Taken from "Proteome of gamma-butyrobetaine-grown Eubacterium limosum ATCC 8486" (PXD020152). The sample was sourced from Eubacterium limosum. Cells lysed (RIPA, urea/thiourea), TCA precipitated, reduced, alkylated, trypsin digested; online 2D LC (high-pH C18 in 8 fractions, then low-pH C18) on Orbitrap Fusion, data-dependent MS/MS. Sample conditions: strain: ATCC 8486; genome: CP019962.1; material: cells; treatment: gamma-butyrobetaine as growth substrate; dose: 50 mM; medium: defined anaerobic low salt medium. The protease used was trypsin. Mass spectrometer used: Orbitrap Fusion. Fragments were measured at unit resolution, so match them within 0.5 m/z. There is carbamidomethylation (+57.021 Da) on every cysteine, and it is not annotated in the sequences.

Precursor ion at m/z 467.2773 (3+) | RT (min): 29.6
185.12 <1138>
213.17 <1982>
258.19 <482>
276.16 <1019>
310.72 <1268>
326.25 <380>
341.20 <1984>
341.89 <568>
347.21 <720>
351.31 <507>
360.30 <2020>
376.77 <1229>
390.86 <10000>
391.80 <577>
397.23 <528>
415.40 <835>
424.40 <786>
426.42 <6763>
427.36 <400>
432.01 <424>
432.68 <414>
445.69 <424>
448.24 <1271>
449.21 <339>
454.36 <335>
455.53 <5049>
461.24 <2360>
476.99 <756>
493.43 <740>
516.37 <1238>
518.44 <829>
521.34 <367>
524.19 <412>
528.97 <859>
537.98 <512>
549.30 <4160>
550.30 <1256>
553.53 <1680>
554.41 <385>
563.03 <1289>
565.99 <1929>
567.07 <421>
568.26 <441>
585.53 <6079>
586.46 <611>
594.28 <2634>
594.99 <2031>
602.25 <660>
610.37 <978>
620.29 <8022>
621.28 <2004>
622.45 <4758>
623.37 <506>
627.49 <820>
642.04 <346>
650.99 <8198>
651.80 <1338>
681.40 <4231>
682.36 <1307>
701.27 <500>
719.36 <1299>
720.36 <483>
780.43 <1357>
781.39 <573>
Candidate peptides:
#1 VLLAGVGAVATTAEK (0.99)
PTMs: none; Chemical formula: C62H110N16O20; Theoretical neutral mass: 1398.8082 Da; Precursor mass error: +1.3 ppm; Matched intensity: 68%; Backbone bonds with an ion: 14 of 14; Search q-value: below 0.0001; Taxon: Eubacterium limosum; Neutral mass: 1398.810 Da
Ion assignments:
a2: 185.12
b2: 213.17
y2-H2O: 258.19
y2: 276.16
y6 2+: 310.72
b3: 326.25
b8 2+: 341.20
y3: 347.21
y7 2+: 360.30
b9 2+: 390.86
b4: 397.23
y9-H2O 2+: 415.40
y9 2+: 424.40
b10 2+: 426.42
y4: 448.24
y4 iso1: 449.21
b5: 454.36
precursor-H2O 3+: 461.24
b12-H2O 2+: 518.44
y12-H2O 2+: 528.97
y12 2+: 537.98
y5: 549.30
y5 iso1: 550.30
b13 2+: 563.03
y13 2+: 594.28
b7: 610.37
y6: 620.29
y6 iso1: 621.28
b14 2+: 627.49
y14 2+: 650.99
b8: 681.40
b8 iso1: 682.36
y7: 719.36
y7 iso1: 720.36
b9: 780.43
b9 iso1: 781.39